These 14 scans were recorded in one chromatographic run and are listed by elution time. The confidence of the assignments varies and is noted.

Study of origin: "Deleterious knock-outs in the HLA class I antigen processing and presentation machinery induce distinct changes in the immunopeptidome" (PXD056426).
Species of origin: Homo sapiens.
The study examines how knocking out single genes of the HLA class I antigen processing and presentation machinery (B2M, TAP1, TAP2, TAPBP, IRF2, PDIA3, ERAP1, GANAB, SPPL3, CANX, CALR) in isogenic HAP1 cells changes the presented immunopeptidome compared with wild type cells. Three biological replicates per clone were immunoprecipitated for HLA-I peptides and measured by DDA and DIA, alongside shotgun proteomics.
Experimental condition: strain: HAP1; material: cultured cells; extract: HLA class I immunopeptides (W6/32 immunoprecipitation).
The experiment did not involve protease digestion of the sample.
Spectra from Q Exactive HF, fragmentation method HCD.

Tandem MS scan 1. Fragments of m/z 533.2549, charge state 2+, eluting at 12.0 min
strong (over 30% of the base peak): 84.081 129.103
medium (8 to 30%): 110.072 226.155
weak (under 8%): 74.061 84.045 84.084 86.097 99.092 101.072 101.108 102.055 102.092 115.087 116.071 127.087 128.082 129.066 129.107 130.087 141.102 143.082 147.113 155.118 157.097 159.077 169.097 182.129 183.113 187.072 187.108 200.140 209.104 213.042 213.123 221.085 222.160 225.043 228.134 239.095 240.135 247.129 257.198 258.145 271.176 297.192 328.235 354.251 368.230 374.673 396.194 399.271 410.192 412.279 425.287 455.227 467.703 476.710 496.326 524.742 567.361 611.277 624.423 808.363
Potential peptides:
1. KESEHHADL | 0.90
Elemental formula: C44H68N14O17 | Theoretical neutral mass: 1064.4887 Da | Bond coverage: 5 of 8
Peak assignments:
imm(K-NH3): 84.081
imm(H): 110.072
b2-H2O: 240.135
b8++: 467.703
a1: 101.108
b5: 611.277
y4: 455.227
imm(E-H2O): 84.045
b7++: 410.192
imm(L/I): 86.097
imm(E): 102.055
y7: 808.363
b6++: 374.673
parent-NH3++: 524.742
y2: 247.129
b2: 258.145

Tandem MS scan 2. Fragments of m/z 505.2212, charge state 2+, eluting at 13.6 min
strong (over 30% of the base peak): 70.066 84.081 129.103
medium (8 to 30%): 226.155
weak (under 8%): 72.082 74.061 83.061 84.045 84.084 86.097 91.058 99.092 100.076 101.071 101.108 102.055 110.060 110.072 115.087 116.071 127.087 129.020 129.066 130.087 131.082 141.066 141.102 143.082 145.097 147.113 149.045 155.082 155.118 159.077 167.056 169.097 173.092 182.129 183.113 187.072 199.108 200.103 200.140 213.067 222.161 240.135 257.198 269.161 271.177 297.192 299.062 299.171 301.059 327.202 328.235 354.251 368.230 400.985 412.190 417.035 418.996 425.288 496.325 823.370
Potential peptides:
1. GESDSQHHL | 0.50
2. other | 0.50
Peak assignments:
a2: 159.077
imm(Q): 101.071
b2: 187.072
imm(H): 110.072
imm(E-H2O): 84.045
y2: 269.161
imm(L/I): 86.097
y7: 823.370
y7++: 412.190
imm(E): 102.055

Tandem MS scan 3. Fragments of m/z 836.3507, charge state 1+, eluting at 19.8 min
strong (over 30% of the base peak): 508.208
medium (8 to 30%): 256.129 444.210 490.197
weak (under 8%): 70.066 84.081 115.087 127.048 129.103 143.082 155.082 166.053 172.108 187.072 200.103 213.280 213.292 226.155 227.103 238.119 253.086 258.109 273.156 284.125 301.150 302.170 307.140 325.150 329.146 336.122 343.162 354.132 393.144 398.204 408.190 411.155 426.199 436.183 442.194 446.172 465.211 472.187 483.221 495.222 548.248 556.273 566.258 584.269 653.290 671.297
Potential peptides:
1. AAGEPGTSM(ox) | 0.99
Elemental formula: C32H53N9O15S | Theoretical neutral mass: 835.3382 Da | Bond coverage: 7 of 8
Peak assignments:
y5: 508.208
y5-H2O: 490.197
y5-CH4SO: 444.210
internal-PGT: 256.129
y2: 253.086
internal-PGTS: 343.162
b4: 329.146
b5: 426.199
internal-GE: 187.072
y3: 354.132
y1: 166.053
b7: 584.269
imm(P): 70.066
internal-PGT-H2O: 238.119
a4: 301.150
internal-GEP: 284.125
internal-PG: 155.082
b2: 143.082
b7-H2O: 566.258
b3: 200.103
internal-AGE: 258.109
a2: 115.087
a5: 398.204
b8: 671.297
y4-H2O: 393.144
y4: 411.155
b5-H2O: 408.190
y3-H2O: 336.122
b8-H2O: 653.290
b6-H2O: 465.211
internal-EP: 227.103
b6: 483.221
a7: 556.273
a3: 172.108

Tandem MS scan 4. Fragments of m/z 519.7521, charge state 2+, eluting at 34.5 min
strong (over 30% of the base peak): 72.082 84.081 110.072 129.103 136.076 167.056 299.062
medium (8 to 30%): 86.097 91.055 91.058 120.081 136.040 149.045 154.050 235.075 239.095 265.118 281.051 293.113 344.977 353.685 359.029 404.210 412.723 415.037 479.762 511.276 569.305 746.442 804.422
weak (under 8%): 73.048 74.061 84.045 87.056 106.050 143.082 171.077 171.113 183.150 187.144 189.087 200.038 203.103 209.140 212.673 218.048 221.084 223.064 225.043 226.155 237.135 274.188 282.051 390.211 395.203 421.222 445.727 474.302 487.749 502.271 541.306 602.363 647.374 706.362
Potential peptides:
1. SM(ox)SDQTVRV | 0.90
Elemental formula: C40H71N13O17S | Theoretical neutral mass: 1037.4812 Da | Bond coverage: 4 of 8
Peak assignments:
imm(V): 72.082
y7: 804.422
b2: 235.075
y5: 602.363
b2-CH4SO: 171.077
imm(Q-NH3): 84.045
parent-CH4SO++: 487.749
y2: 274.188
imm(T): 74.061
y4: 474.302

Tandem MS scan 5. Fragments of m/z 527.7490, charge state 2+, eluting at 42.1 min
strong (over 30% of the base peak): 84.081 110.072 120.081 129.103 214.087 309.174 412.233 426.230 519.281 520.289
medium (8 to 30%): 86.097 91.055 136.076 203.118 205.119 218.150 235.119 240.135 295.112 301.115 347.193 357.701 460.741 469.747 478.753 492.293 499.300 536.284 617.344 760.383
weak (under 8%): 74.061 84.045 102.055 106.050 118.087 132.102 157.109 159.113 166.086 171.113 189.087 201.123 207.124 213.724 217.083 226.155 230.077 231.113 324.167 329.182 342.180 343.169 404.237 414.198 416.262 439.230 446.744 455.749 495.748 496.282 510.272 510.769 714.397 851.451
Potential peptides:
1. FM(ox)NDAIEKA | 0.90
Elemental formula: C45H71N11O16S | Theoretical neutral mass: 1053.4801 Da | Bond coverage: 3 of 8
Peak assignments:
imm(F): 120.081
imm(K-NH3): 84.081
imm(L/I): 86.097
y2: 218.150
y7: 760.383
b2: 295.112
y3: 347.193
imm(E-H2O): 84.045
imm(E): 102.055
b2-CH4SO: 231.113
y2-NH3: 201.123
y3-H2O: 329.182
parent-CH4SO++: 495.748
Looks chimeric with: RLSYPPHSV (2+, m/z 528.29): y1 118.087, y2 205.119, y3 342.180, y4 439.230, b4 520.289, y5 536.284, b5 617.344, b6 714.397, b7 851.451

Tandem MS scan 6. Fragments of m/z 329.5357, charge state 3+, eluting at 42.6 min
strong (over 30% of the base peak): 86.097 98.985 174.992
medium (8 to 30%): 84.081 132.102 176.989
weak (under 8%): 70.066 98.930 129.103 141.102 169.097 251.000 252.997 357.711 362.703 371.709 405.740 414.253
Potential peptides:
1. KESKTPAIL | 0.85
2. other | 0.15
Elemental formula: C44H79N11O14 | Theoretical neutral mass: 985.5808 Da | Bond coverage: 2 of 8
Peak assignments:
imm(L/I): 86.097
y1: 132.102
imm(K-NH3): 84.081
imm(P): 70.066
b7++: 371.709
b7-H2O++: 362.703

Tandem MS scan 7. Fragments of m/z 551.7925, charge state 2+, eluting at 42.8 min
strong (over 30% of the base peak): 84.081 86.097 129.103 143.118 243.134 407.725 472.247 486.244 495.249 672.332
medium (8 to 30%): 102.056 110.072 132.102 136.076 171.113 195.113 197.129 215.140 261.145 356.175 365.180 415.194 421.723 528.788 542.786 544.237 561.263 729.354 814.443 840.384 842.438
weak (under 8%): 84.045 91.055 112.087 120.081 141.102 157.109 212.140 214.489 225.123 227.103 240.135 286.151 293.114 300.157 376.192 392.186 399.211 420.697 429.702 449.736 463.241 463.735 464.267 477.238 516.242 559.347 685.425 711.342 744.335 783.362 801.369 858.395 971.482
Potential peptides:
1. REEEKGIEL | 0.99
Elemental formula: C46H79N13O18 | Theoretical neutral mass: 1101.5666 Da | Bond coverage: 7 of 8
Peak assignments:
y2-H2O: 243.134
imm(L/I): 86.097
imm(K-NH3): 84.081
internal-GI-CO: 143.118
b5: 672.332
b8++: 486.244
b7: 842.438
a7: 814.443
b6: 729.354
b6-H2O++: 356.175
b4: 544.237
b7++: 421.723
y1: 132.102
internal-GI: 171.113
b6++: 365.180
y2: 261.145
parent-H2O++: 542.786
b3: 415.194
imm(E): 102.056
imm(E-H2O): 84.045
b2: 286.151
b8-H2O++: 477.238
b6-H2O: 711.342
internal-GIE: 300.157
b8: 971.482
imm(R-NH3): 112.087
a4: 516.242
y5: 559.347

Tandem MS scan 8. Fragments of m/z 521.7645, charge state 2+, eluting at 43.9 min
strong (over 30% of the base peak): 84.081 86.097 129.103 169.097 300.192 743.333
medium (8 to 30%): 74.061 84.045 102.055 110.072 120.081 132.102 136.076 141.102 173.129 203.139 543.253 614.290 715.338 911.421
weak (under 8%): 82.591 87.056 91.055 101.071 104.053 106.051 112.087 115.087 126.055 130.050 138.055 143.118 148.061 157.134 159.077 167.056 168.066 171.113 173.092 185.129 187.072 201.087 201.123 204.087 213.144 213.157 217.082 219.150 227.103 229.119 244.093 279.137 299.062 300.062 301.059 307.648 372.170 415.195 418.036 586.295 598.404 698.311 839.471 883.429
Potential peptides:
1. REEGAAEPAL | 0.99
Elemental formula: C43H71N13O17 | Theoretical neutral mass: 1041.5091 Da | Bond coverage: 6 of 9
Peak assignments:
b7: 743.333
y3: 300.192
imm(L/I): 86.097
y1: 132.102
a7: 715.338
b6: 614.290
imm(E): 102.055
imm(E-H2O): 84.045
y2: 203.139
b5: 543.253
b9: 911.421
a6: 586.295
a9: 883.429
b3: 415.195
b7++: 372.170
imm(R-NH3): 112.087
b6++: 307.648
y2-H2O: 185.129

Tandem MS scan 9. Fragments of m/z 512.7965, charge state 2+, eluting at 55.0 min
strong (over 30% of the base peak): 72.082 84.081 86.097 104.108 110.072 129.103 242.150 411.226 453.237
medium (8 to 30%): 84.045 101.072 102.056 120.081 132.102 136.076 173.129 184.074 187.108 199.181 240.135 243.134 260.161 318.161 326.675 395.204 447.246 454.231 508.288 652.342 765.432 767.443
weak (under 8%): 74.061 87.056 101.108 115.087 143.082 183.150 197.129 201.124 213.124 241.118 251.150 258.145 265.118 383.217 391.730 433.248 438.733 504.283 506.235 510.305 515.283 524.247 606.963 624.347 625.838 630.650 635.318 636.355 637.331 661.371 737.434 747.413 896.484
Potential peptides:
1. KEASVHIQL | 0.99
Elemental formula: C45H77N13O14 | Theoretical neutral mass: 1023.5713 Da | Bond coverage: 6 of 8
Peak assignments:
imm(K-NH3): 84.081
imm(L/I): 86.097
y2-H2O: 242.150
imm(V): 72.082
imm(H): 110.072
b6++: 326.675
y2-NH3: 243.134
y1: 132.102
imm(Q): 101.072
imm(E-H2O): 84.045
b6: 652.342
b8++: 447.246
y2: 260.161
b2-H2O: 240.135
b7: 765.432
y7: 767.443
b6-NH3++: 318.161
imm(E): 102.056
internal-ASVH: 395.204
a1: 101.108
b7++: 383.217
parent-NH3++: 504.283
b8-NH3++: 438.733
y4: 510.305
y8: 896.484
b5: 515.283
b6-NH3: 635.318
a7: 737.434
b2-NH3: 241.118
b2: 258.145
b7-H2O: 747.413
a6: 624.347

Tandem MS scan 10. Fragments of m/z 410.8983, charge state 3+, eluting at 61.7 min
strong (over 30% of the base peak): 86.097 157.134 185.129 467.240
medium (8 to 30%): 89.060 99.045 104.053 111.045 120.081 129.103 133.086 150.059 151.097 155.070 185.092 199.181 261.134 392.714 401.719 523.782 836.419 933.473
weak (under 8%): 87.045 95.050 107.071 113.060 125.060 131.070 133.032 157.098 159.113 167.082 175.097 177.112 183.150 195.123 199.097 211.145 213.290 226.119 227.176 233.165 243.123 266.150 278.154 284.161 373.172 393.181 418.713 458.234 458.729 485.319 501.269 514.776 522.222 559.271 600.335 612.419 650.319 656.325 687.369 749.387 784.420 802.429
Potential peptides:
1. ALLPSVKEDKM | 0.99
Elemental formula: C54H95N13O17S | Theoretical neutral mass: 1229.6690 Da | Bond coverage: 9 of 10
Peak assignments:
imm(L/I): 86.097
a2: 157.134
y8++: 467.240
b2: 185.129
y7: 836.419
internal-LL-CO: 199.181
y1: 150.059
imm(M): 104.053
internal-PS: 185.092
y8: 933.473
y9++: 523.782
internal-LP-CO: 183.150
y5: 650.319
y8-H2O++: 458.234
internal-PS-CO: 157.098
internal-PSVKED: 656.325
y2: 278.154
internal-LP: 211.145
y7++: 418.713
y6: 749.387
y8-NH3++: 458.729
internal-PSV-H2O: 266.150
internal-KEDK: 501.269
internal-PS-H2O: 167.082
internal-KED: 373.172
internal-LL: 227.176
y3: 393.181
internal-PSV: 284.161
y9-H2O++: 514.776
y4: 522.222

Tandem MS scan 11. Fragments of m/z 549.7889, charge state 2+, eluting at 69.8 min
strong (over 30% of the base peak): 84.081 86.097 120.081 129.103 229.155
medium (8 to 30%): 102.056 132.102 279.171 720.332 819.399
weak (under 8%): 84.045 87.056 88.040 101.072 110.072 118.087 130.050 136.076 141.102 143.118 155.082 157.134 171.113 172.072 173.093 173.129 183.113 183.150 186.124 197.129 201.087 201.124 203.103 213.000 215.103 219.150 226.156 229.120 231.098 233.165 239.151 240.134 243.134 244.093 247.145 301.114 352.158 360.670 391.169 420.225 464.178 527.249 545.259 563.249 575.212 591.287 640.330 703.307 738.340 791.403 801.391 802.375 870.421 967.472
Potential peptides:
1. TEGKEPDIPL | 0.90
Elemental formula: C48H79N11O18 | Theoretical neutral mass: 1097.5605 Da | Bond coverage: 4 of 9
Peak assignments:
imm(L/I): 86.097
y2: 229.155
imm(K-NH3): 84.081
y1: 132.102
imm(E): 102.056
imm(E-H2O): 84.045
a2: 203.103
b2: 231.098
b8: 870.421
b5: 545.259
b9: 967.472
b5-H2O: 527.249
imm(D): 88.040

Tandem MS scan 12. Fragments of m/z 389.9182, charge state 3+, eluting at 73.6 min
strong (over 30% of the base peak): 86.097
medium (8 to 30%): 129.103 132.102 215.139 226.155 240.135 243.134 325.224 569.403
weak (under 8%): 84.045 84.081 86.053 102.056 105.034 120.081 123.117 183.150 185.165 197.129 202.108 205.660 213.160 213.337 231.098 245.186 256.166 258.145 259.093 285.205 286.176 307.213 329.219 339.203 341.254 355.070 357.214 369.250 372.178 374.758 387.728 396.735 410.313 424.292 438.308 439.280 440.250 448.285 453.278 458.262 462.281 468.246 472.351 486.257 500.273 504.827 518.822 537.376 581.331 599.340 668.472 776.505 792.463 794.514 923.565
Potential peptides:
1. LEEKVPKVIL | 0.99
Elemental formula: C55H98N12O15 | Theoretical neutral mass: 1166.7275 Da | Bond coverage: 7 of 9
Peak assignments:
imm(L/I): 86.097
y1: 132.102
a2: 215.139
internal-PK: 226.155
internal-KVP: 325.224
b2: 243.134
internal-EK-H2O: 240.135
y5: 569.403
imm(K-NH3): 84.081
internal-PKVI: 438.308
y2: 245.186
internal-VI-CO: 185.165
y5++: 285.205
b5: 599.340
internal-EEKV: 486.257
internal-VI: 213.160
internal-EK: 258.145
b8-H2O++: 453.278
imm(E): 102.056
b9++: 518.822
b8++: 462.281
b3: 372.178
imm(E-H2O): 84.045
internal-EKV: 357.214
b8: 923.565
internal-VPKV: 424.292
y4: 472.351
internal-VP: 197.129
b4: 500.273
internal-EE-CO: 231.098
y6: 668.472
internal-EE: 259.093
b5-H2O: 581.331
internal-EKV-H2O: 339.203
internal-KVI: 341.254

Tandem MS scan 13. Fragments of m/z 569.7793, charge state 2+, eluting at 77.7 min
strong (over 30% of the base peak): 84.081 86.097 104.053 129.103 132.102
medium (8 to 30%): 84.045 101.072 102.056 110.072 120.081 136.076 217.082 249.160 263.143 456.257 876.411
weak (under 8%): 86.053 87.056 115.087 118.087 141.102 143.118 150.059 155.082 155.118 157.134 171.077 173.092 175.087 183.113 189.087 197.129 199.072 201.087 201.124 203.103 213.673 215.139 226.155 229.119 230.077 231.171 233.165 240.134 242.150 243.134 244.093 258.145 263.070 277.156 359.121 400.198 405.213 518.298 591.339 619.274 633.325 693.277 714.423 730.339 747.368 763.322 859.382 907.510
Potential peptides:
1. KEFIDNEMI | 0.85
2. KEFIDNEML | 0.15
Elemental formula: C50H79N11O17S | Theoretical neutral mass: 1137.5376 Da | Bond coverage: 7 of 8
Peak assignments (top candidate):
imm(L/I): 86.097
y1: 132.102
imm(M): 104.053
imm(K-NH3): 84.081
imm(E): 102.056
imm(E-H2O): 84.045
imm(F): 120.081
b7: 876.411
y2: 263.143
internal-DNE: 359.121
b7-NH3: 859.382
b5: 633.325
b6: 747.368
b2-H2O: 240.134
b4: 518.298
internal-NE: 244.093
internal-ID: 229.119
internal-ID-CO: 201.124
imm(N): 87.056
b3: 405.213
b6-NH3: 730.339
b2: 258.145
internal-DN: 230.077

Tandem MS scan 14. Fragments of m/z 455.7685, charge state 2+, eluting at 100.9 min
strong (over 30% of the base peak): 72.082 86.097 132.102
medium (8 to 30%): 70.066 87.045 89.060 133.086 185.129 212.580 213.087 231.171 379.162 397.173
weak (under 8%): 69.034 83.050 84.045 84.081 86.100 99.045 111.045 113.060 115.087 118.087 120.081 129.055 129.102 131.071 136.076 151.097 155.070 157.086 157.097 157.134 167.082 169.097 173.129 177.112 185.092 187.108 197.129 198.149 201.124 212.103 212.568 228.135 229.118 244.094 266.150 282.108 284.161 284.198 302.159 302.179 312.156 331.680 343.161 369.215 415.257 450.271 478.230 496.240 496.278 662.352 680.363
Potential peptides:
1. IAVPDPSVL | 0.95
Elemental formula: C42H71N9O13 | Theoretical neutral mass: 909.5171 Da | Bond coverage: 5 of 8
Peak assignments:
imm(V): 72.082
imm(L/I): 86.097
y1: 132.102
b2: 185.129
imm(P): 70.066
internal-PD: 213.087
internal-PDPS: 397.173
y2: 231.171
a2: 157.134
b3: 284.198
internal-PS-H2O: 167.082
internal-PS: 185.092
internal-PSV-H2O: 266.150
b7-H2O: 662.352
y4: 415.257
internal-PS-CO: 157.097
internal-PDPSV: 496.240
b7: 680.363
internal-PSV: 284.161
internal-SV: 187.108
b5: 496.278
internal-SV-H2O: 169.097
internal-VP: 197.129
internal-VPD: 312.156